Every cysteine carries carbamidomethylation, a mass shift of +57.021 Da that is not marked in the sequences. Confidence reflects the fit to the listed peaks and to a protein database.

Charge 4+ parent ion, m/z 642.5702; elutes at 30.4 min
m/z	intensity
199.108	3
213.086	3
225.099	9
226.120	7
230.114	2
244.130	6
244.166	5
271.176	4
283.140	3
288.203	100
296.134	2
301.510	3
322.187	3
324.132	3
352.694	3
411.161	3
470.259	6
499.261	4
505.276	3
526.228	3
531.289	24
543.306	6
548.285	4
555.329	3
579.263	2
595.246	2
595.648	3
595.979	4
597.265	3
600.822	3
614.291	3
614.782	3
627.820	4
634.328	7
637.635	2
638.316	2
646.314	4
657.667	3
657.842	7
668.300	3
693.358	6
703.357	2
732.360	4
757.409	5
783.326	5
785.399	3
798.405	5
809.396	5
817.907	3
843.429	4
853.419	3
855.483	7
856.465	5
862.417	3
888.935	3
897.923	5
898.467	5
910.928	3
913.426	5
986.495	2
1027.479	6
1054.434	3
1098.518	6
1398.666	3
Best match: AATESHADVGDKANDAIRVN[Deamidated]GADLR
Certainty: confident, 99%
Alternative assignments: n/a
Precursor error: +5.7 ppm
Cleavages seen: 15 of 24
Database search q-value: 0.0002
Observed mass: 2566.252 Da
Fragment matches: 225.099 SH internal; 226.120 b3-H2O; 244.130 b3; 271.176 y2-NH3; 288.203 y2; 296.134 SHA internal; 324.132 HAD internal; 411.161 SHAD internal; 505.276 y14(3+); 531.289 y5; 543.306 y10(2+); 595.648 y17(3+); 595.979 y17(3+)+i; 597.265 b6; 600.822 y11(2+); 638.316 prec-NH3(4+); 646.314 y6; 657.667 y19(3+); 657.842 y12(2+); 668.300 b7; 693.358 y13(2+); 703.357 y20(3+); 732.360 y21(3+); 757.409 y14(2+); 783.326 b8; 843.429 y16(2+); 1054.434 b11

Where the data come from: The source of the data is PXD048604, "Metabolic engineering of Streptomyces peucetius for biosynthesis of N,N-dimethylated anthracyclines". Sample origin: Streptomyces peucetius subsp. caesius. The industrial Streptomyces peucetius strain G001 was engineered with aclarubicin and rhodomycin pathway genes and a dnrS deletion to produce N,N-dimethylated anthracyclines. Label-free quantitative proteomics of the engineered strain MAG304, grown in E1 medium and harvested after 2, 3 or 4 days, was used to check whether the P450 DoxA is abundant enough. The peptides result from digestion with trypsin. Run on Q Exactive HF, fragmented with HCD.